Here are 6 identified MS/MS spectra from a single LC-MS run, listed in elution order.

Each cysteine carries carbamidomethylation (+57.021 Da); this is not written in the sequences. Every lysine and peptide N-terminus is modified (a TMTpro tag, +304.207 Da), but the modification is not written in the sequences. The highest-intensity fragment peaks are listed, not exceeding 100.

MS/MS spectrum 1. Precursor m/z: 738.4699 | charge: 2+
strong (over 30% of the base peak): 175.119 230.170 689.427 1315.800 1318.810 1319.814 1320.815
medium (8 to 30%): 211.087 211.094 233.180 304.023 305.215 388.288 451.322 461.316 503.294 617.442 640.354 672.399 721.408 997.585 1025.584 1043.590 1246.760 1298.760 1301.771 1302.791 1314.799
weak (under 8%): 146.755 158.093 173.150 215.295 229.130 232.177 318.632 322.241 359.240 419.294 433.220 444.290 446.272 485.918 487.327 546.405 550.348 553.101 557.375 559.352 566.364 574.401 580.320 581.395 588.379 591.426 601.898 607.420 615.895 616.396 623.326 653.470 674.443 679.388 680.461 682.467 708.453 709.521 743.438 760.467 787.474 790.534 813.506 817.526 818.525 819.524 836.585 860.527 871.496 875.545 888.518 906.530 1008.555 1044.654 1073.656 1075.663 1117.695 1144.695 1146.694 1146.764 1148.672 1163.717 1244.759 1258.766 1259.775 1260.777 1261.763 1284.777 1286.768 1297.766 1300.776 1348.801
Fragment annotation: y1 +R (175.119); y3 +LA (359.240); y4 +S (446.272); y5 +G (503.294); y6 +H (640.354); b2 +KV (836.585); b5 +HGS (1117.695); b5++ (559.352); b6++ +L (615.895); y1-NH3 (158.093); y2-NH3 (229.130); y6-NH3 (623.326); y7-H2O (721.408); b5-H2O++ (550.348); a1 (709.521); cleaved tag (305.215); b6++ isotope (616.396)
Matches:
1. KVHGSLAR (90%)
Calculated monoisotopic mass: 1474.9229 Da

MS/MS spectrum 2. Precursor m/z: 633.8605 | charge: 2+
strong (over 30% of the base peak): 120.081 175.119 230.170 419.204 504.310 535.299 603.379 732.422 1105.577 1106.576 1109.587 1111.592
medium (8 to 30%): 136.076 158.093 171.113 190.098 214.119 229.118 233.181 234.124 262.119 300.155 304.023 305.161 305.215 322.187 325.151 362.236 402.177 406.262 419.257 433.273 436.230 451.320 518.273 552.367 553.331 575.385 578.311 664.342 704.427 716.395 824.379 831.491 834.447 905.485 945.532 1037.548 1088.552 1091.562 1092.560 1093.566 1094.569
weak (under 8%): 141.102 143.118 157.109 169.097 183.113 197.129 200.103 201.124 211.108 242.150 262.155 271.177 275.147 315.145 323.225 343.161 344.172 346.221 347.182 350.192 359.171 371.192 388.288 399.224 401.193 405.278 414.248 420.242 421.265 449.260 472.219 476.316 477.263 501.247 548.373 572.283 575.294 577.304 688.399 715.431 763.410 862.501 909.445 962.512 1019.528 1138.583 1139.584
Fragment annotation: y1 +R (175.119); y2 +F (322.187); y3 +N (436.230); y4 +V (535.299); y5 +E (664.342); y6 +V (763.410); y7 +A (834.447); y8 +A (905.485); b1 +G (362.236); b2 +A (433.273); b3 +A (504.310); b4 +V (603.379); b5 +E (732.422); b6 +V (831.491); b7 +N (945.532); y1-H2O (157.109); y1-NH3 (158.093); y2-NH3 (305.161); y3-NH3 (419.204); y4-NH3 (518.273); a2 (405.278); a3 (476.316); a4 (575.385); a5 (704.427); int(AV-CO) (143.118); int(AV) (171.113); int(VE-CO) (201.124); int(VE-H2O) (211.108); int(VN) (214.119); int(VE) (229.118); int(NF-CO) (234.124); int(AAV) (242.150); int(NF) (262.119); int(AVE) (300.155); int(EVN-H2O) (325.151); int(EVN) (343.161); int(AAVE) (371.192); int(AVEV) (399.224); imm F (120.081); cleaved tag (305.215)
Matches:
1. GAAVEVNFR (99%)
Calculated monoisotopic mass: 1265.7053 Da

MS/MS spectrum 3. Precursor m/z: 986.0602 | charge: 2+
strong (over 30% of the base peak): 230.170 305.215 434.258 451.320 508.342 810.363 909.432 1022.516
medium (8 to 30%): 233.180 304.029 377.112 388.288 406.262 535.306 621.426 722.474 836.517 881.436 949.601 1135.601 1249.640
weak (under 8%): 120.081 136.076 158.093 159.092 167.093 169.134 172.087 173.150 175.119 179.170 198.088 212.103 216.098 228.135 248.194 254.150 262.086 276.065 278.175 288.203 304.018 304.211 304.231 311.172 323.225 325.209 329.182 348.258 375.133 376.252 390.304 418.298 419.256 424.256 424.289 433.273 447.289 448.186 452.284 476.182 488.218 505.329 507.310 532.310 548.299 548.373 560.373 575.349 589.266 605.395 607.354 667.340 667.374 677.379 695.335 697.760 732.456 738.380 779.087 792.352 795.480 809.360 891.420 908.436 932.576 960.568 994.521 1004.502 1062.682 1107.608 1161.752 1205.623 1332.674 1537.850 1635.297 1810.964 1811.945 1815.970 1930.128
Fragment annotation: y1 +K (451.320); y2 +G (508.342); y3 +L (621.426); y4 +T (722.474); y5 +N (836.517); y6 +I (949.601); y7 +I (1062.682); y8 +V (1161.752); y11 +TCD (1537.850); b1 +E (434.258); b2 +T (535.306); b3 +C (695.335); b4 +D (810.363); b5 +V (909.432); b6 +I (1022.516); b7 +I (1135.601); b8 +N (1249.640); y6-NH3 (932.576); b4-H2O (792.352); b5-H2O (891.420); b6-H2O (1004.502); b9-H2O (1332.674); a1 (406.262); a2 (507.310); a3 (667.340); a5 (881.436); a6 (994.521); a7 (1107.608); int(NT-H2O) (198.088); int(NT) (216.098); int(IN) (228.135); int(TC) (262.086); int(CD) (276.065); int(INT-H2O) (311.172); int(INT) (329.182); int(CDV) (375.133); int(TCD) (377.112); int(TCDV) (476.182); int(CDVI) (488.218); cleaved tag (305.215)
Matches:
1. ETCDVIINTLGK (99%)
Calculated monoisotopic mass: 1970.1004 Da

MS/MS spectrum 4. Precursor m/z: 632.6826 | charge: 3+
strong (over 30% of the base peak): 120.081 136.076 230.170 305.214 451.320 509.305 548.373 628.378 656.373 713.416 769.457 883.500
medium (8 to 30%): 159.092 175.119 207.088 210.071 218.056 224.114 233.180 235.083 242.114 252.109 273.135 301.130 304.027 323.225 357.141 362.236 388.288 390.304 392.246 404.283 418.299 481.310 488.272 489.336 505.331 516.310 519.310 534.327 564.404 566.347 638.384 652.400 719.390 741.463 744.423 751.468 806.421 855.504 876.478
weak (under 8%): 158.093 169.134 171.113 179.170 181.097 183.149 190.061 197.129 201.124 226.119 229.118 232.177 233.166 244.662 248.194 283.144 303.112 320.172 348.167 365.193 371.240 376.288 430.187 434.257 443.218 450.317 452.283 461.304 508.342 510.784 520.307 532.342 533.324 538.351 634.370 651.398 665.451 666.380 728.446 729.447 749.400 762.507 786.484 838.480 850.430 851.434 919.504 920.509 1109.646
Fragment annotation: y1 +K (451.320); y2 +D (566.347); y3 +F (713.416); y4 +Y (876.478); b1 +G (362.236); b2 +F (509.305); b3 +F (656.373); b4 +L (769.457); b5 +N (883.500); b6++ +H (510.784); a2 (481.310); a3 (628.378); a4 (741.463); a5 (855.504); int(NH-CO) (224.114); int(NH) (252.109); int(HY-CO) (273.135); int(HY) (301.130); int(LNH) (365.193); imm F (120.081); imm Y (136.076); cleaved tag (305.214)
Matches:
1. GFFLNHYFDK (99%)
Calculated monoisotopic mass: 1895.0227 Da

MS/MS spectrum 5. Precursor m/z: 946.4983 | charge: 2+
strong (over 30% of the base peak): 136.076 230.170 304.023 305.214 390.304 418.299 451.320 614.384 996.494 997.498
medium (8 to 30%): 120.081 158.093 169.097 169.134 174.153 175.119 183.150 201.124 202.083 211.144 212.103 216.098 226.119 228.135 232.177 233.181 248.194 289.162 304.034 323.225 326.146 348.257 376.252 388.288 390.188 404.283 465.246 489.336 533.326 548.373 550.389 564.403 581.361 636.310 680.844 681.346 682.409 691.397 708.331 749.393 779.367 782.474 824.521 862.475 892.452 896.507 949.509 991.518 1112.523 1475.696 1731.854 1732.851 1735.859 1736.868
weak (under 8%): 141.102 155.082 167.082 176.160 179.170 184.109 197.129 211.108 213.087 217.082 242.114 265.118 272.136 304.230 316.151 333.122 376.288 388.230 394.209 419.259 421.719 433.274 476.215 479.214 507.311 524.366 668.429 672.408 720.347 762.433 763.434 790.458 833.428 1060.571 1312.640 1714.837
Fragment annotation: y1 +R (175.119); y3 +GG (289.162); y4 +V (388.230); y7 +SNM (720.347); y8 +L (833.428); y9 +Y (996.494); b1 +L (418.299); b2 +Y (581.361); b3 +T (682.409); b5 +VD (896.507); y1-NH3 (158.093); y3-NH3 (272.136); a1 (390.304); imm Y (136.076); cleaved tag (305.214)
Matches:
1. LYTVDYLSNMVGGR (99%)
Calculated monoisotopic mass: 1890.9834 Da

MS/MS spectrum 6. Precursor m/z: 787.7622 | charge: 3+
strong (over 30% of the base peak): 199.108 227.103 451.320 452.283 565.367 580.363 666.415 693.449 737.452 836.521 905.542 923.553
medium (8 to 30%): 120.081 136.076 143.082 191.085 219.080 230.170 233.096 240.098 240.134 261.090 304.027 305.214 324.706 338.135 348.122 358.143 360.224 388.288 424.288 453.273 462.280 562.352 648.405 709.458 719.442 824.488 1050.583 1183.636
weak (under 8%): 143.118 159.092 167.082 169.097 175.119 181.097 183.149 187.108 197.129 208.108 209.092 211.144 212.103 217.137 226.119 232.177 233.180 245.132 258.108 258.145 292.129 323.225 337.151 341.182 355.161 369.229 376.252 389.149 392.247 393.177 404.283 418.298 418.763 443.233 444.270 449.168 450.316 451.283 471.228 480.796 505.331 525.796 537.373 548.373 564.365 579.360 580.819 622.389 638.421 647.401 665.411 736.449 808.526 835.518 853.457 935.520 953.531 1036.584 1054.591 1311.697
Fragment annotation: y1 +K (451.320); y2 +E (580.363); y3 +L (693.449); y4 +M (824.488); y5 +E (953.531); y6 +P (1050.583); y6++ (525.796); b1 +F (452.283); b2 +L (565.367); b3 +T (666.415); b4 +A (737.452); b5 +V (836.521); b6 +S (923.553); b7 +M (1054.591); b8 +E (1183.636); b9 +Q (1311.697); y2-H2O (562.352); y5-H2O (935.520); y7-H2O++ (580.819); b3-H2O (648.405); b4-H2O (719.442); b6-H2O (905.542); b7-H2O (1036.584); a1 (424.288); a2 (537.373); a3 (638.421); a4 (709.458); a5 (808.526); int(VS-H2O) (169.097); int(VS) (187.108); int(SM-CO) (191.085); int(PE-CO) (199.108); int(PE-H2O) (209.092); int(ML-CO) (217.137); int(SM) (219.080); int(QP) (226.119); int(PE) (227.103); int(ME-CO) (233.096); int(EQ-H2O) (240.098); int(AVS-H2O) (240.134); int(ML) (245.132); int(EQ) (258.108); int(AVS) (258.145); int(ME) (261.090); int(EQP-H2O) (337.151); int(SME) (348.122); int(EQP) (355.161); int(PEM) (358.143); int(MEQ) (389.149); int(PEML) (471.228); imm F (120.081); cleaved tag (305.214)
Matches:
1. FLTAVSMEQPEMLEK (99%)
Calculated monoisotopic mass: 2360.2617 Da

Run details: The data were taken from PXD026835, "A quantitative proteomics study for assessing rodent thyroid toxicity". Taxonomy: Rattus norvegicus. enzyme=trypsin. MS/MS on Q Exactive HF, fragmentation by HCD.